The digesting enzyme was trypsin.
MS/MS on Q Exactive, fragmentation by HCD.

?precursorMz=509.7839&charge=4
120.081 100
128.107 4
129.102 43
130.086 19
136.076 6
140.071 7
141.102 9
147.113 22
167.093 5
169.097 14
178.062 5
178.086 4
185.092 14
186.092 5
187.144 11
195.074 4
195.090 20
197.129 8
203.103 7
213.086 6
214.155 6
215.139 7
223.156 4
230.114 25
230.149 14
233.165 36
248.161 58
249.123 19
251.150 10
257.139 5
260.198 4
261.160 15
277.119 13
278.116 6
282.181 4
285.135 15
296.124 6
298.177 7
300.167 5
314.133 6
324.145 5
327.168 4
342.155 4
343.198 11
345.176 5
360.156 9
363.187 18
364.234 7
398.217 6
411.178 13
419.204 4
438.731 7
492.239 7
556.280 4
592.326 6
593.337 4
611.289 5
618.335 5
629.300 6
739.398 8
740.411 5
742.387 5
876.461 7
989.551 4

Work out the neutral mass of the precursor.
2035.106 Da, where the mass equals 4 times (m/z − 1.00728).

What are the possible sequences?
LFETTLTQILHFTKDTK, firm

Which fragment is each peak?
120.081	imm(F)
129.102	y1-H2O
130.086	y1-NH3
147.113	y1
185.092	TT-H2O internal
187.144	TL-CO internal
197.129	TL-H2O internal
203.103	TT internal
215.139	TL internal
223.156	LH-CO internal
230.114	TQ internal
230.149	y2-H2O
233.165	a2
248.161	y2
249.123	FT internal
251.150	LH internal
257.139	HF-CO internal
261.160	b2
277.119	FE internal
285.135	HF internal
343.198	LTQ internal
345.176	y3-H2O
363.187	y3
364.234	ILH internal
398.217	LHF internal
438.731	y7^2
592.326	y5
739.398	y6
876.461	y7
989.551	y8

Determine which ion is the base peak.
m/z 120.081 = imm(F); the immonium ion of phenylalanine.

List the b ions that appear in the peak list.
b2.

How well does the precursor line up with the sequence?
The theoretical m/z is 509.7820, which gives an error of +3.7 ppm.

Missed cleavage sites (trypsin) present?
Number missed: 1, directly after K14.